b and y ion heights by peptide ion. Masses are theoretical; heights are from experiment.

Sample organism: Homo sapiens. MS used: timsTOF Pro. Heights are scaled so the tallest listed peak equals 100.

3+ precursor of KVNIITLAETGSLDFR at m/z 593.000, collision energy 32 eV
[322.1874, 43] <y(2)+>;
[455.2976, 58] <b(4)+>;
[542.3240, 55] <b(10)++>;
[550.2984, 100] <y(4)+>;
[637.3304, 58] <y(5)+>;
[669.4294, 71] <b(6)+>;
[694.3519, 59] <y(6)+>;
[782.5134, 36] <b(7)+>;
[795.3995, 78] <y(7)+>;
[853.5505, 37] <b(8)+>;
[924.4421, 54] <y(8)+>;
[982.5931, 34] <b(9)+>

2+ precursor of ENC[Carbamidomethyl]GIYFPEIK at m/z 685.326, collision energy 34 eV
[404.1234, 63] <b(3)+>;
[486.2922, 100] <y(4)+>;
[633.3607, 48] <y(5)+>;
[796.4240, 81] <y(6)+>;
[909.5081, 71] <y(7)+>;
[966.5295, 42] <y(8)+>;
[1126.5602, 52] <y(9)+>

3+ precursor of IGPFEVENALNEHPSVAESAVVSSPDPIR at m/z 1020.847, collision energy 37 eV
[385.2558, 34] <y(3)+>;
[544.2766, 48] <b(5)+>;
[643.3450, 33] <b(6)+>;
[771.3995, 35] <y(7)+>;
[772.3876, 32] <b(7)+>;
[774.3781, 31] <b(14)++>;
[870.4680, 57] <y(8)+>;
[957.4677, 82] <b(9)+>;
[1040.5735, 33] <y(10)+>;
[1046.5027, 46] <b(20)++>;
[1096.0370, 30] <b(21)++>;
[1127.6055, 100] <y(11)+>;
[1145.0771, 15] <y(22)++>;
[1145.5712, 70] <b(22)++>;
[1209.5984, 61] <y(23)++>;
[1259.1326, 48] <y(24)++>

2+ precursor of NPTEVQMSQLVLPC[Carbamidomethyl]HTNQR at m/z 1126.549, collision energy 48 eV
[442.1932, 30] <b(4)+>;
[518.2681, 47] <y(4)+>;
[541.2617, 39] <b(5)+>;
[669.3203, 29] <b(6)+>;
[800.3607, 48] <b(7)+>;
[815.3577, 25] <y(6)+>;
[887.3928, 26] <b(8)+>;
[912.4105, 39] <y(7)+>;
[1015.4513, 27] <b(9)+>;
[1025.4945, 70] <y(8)+>;
[1124.5630, 100] <y(9)+>;
[1128.5354, 43] <b(10)+>;
[1227.6038, 29] <b(11)+>;
[1237.6470, 61] <y(10)+>;
[1340.6879, 39] <b(12)+>;
[1452.7375, 31] <y(12)+>;
[1583.7781, 30] <y(13)+>

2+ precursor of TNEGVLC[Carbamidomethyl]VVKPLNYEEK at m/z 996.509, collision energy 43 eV
[345.1405, 83] <b(3)+>;
[402.1619, 19] <b(4)+>;
[501.2303, 9] <b(5)+>;
[614.3144, 100] <b(6)+>;
[873.4135, 16] <b(8)+>;
[892.4411, 64] <y(7)+>;
[972.4819, 48] <b(9)+>;
[1020.5360, 70] <y(8)+>;
[1100.5769, 16] <b(10)+>;
[1119.6045, 22] <y(9)+>;
[1378.7035, 43] <y(11)+>

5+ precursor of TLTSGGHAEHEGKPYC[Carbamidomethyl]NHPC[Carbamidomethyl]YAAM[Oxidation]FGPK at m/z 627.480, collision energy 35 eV
[215.1390, 19] <b(2)+>;
[448.2554, 61] <y(4)+>;
[530.7332, 74] <y(9)++>;
[579.2595, 58] <y(10)++>;
[595.2908, 21] <y(5)+>;
[666.3279, 50] <y(6)+>;
[737.3651, 40] <y(7)+>;
[784.8258, 100] <y(13)++>;
[900.4284, 50] <y(8)+>;
[914.8839, 84] <y(15)++>;
[991.4592, 67] <b(10)+>;
[1060.4591, 17] <y(9)+>;
[1157.5118, 48] <y(10)+>

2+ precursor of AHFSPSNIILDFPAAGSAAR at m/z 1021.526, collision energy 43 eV
[356.1717, 51] <b(3)+>;
[443.2037, 43] <b(4)+>;
[627.2885, 73] <b(6)+>;
[700.3737, 95] <y(8)+>;
[741.3315, 50] <b(7)+>;
[847.4421, 65] <y(9)+>;
[967.4996, 100] <b(9)+>;
[1075.5531, 54] <y(11)+>;
[1080.5836, 70] <b(10)+>;
[1415.7642, 40] <y(14)+>